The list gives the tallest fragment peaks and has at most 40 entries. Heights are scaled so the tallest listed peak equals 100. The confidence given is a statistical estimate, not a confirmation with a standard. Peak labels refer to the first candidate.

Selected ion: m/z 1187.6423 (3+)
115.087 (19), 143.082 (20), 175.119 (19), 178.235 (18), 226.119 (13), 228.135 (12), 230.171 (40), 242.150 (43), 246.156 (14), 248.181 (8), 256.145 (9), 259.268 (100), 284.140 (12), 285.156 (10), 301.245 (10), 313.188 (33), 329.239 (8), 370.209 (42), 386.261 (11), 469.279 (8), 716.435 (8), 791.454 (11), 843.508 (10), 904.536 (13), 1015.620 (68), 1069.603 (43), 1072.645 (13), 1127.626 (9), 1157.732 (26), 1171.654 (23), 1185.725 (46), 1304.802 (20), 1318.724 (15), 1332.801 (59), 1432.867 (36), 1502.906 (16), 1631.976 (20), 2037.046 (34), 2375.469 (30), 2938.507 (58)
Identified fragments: 175.119 -> y1 +R; 843.508 -> y7; 1069.603 -> y9 +PE; 1015.620 -> b5; 1072.645 -> b6 +G; 1185.725 -> b7 +I; 1332.801 -> b8 +F; 716.435 -> b9^2+ +V; 1502.906 -> b10 +A; 1157.732 -> a7; 1304.802 -> a8; 230.171 -> tag ion
Best hit: [TMT6plex]-ALK[TMT6plex]EDGIFVAQTDNPWFTPELITNVQR - highly likely
Calculated mass: 3559.9081 Da
Matched intensity: 37%
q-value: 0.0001
From protein: Polyamine aminopropyltransferase (speE, P70998)
Residues: 179-205
Species: Bacillus subtilis
Order taken from the database: A1-D5, Q11-T18, P19-E20, L21-Q26

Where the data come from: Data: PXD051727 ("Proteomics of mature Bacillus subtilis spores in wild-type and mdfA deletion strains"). The sample was prepared from Bacillus subtilis PY79. Recorded for this sample: strain: PY79; material: mature spores; extract: high pH reversed-phase peptide fraction; fraction: 6. Enzyme used for proteolysis: trypsin. Measurements were performed with Orbitrap Fusion as the instrument.